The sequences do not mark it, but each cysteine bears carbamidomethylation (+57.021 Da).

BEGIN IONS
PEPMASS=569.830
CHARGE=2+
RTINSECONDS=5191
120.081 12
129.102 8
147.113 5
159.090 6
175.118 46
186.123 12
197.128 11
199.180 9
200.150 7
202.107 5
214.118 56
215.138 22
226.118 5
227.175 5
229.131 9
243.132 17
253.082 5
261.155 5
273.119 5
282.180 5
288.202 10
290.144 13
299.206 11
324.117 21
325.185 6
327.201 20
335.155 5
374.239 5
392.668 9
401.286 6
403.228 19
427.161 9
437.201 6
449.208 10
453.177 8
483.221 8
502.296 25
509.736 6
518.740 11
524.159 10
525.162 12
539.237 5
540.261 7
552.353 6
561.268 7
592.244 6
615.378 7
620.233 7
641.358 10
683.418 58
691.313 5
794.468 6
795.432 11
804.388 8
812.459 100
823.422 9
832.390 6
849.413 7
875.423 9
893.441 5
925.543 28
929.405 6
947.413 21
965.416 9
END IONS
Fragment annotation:
* 175.118 = y1
* 288.202 = y2
* 401.286 = y3
* 683.418 = y6
* 812.459 = y7
* 925.543 = y8
* 214.118 = b2
* 327.201 = b3
* 552.353 = y5-NH3
* 795.432 = y7-NH3
* 186.123 = a2
* 299.206 = a3
* 199.180 = LI-CO internal
* 215.138 = IE-CO internal
* 227.175 = LI internal
* 243.132 = IE internal
* 282.180 = PAL internal
Candidate sequences: {"(carb)-GLIENPALLR": "near certain, 99%"}
Formula: C50H87N15O15
Share of listed intensity explained: 51%
Backbone bonds with an ion: 6 of 9
Measured neutral mass: 1137.645 Da

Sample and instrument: The origin of the sample is Homo sapiens. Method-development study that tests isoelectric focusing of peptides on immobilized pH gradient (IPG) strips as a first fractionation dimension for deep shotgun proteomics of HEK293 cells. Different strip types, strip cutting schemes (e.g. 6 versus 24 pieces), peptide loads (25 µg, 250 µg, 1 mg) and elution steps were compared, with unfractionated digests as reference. Sample details: run type: fraction series; strain: HEK293; material: cells; dose: 1 mg peptide; fraction: 01. The digestion used trypsin. Tandem mass spectra were obtained by HCD.